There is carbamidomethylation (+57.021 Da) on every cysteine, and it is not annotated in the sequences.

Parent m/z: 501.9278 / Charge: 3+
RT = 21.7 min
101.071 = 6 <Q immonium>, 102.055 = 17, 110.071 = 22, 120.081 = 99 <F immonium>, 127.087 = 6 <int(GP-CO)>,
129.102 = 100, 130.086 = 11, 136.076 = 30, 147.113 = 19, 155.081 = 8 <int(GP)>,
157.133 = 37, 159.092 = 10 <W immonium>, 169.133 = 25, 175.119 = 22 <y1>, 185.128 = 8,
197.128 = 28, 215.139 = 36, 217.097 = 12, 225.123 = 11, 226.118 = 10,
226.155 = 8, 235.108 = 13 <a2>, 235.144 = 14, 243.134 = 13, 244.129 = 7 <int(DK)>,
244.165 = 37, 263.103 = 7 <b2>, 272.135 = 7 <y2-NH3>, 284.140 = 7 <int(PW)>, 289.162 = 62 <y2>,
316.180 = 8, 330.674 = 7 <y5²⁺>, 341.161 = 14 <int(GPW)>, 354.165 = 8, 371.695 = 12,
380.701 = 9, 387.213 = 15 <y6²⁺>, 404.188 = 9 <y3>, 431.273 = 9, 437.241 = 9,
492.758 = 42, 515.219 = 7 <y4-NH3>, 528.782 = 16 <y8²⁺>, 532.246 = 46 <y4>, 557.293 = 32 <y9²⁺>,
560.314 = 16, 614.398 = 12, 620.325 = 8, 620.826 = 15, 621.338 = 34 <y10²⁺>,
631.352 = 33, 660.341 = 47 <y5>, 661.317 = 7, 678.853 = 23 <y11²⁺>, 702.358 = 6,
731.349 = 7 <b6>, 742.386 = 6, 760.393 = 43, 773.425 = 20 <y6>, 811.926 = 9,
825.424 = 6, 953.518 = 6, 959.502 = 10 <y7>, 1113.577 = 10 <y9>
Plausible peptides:
- FDKGPWLKQDNR (confident, 99%)
Elemental formula: C68H102N20O19
Mass error: -1.0 ppm
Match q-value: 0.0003
From protein: NADH dehydrogenase [ubiquinone] 1 alpha subcomplex subunit 10, mitochondrial (NDUFA10, O95299)
Position in protein: 278-289
Taxon: Homo sapiens

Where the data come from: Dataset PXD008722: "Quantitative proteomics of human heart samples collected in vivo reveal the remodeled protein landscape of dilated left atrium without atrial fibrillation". Species sampled: Homo sapiens. Conditions of this sample: material: right atrium biopsy; clinical group: mitral valve regurgitation; fraction: 10. Enzymatic digestion was performed using trypsin. These are HCD spectra acquired on Q Exactive.